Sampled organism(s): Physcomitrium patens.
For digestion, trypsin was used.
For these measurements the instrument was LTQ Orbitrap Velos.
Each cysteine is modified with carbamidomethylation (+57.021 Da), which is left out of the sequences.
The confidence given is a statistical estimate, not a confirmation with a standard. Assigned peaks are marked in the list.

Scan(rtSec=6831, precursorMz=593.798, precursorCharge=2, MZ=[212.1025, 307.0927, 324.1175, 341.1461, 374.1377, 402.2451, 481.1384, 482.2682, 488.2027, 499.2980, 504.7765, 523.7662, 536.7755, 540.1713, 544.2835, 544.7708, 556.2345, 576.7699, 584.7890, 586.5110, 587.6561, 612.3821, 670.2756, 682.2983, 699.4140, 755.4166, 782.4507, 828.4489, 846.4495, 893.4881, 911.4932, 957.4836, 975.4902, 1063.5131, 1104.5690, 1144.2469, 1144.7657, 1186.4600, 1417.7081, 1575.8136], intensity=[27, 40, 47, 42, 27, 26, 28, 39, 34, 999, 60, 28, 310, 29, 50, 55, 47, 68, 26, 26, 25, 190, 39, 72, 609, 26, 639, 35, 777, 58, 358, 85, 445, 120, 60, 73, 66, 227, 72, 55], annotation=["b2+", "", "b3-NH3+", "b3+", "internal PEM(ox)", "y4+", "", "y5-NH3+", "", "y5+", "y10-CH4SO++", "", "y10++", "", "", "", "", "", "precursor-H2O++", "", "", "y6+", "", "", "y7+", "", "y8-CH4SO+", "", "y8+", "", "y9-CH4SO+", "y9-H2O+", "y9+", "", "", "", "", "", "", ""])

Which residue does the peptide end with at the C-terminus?
R, arginine.

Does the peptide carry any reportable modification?
Yes. Modification entry: oxidation on M4.

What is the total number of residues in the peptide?
It contains 11 residues.

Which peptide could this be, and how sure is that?
  NPEM(ox)SIPAGVR (prob. 0.99)

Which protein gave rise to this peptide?
Malate synthase (LOC112273017, A0A2K1IW57), residues 14 to 24.

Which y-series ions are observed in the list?
y4, y5, y6, y7, y8, y9 and y10.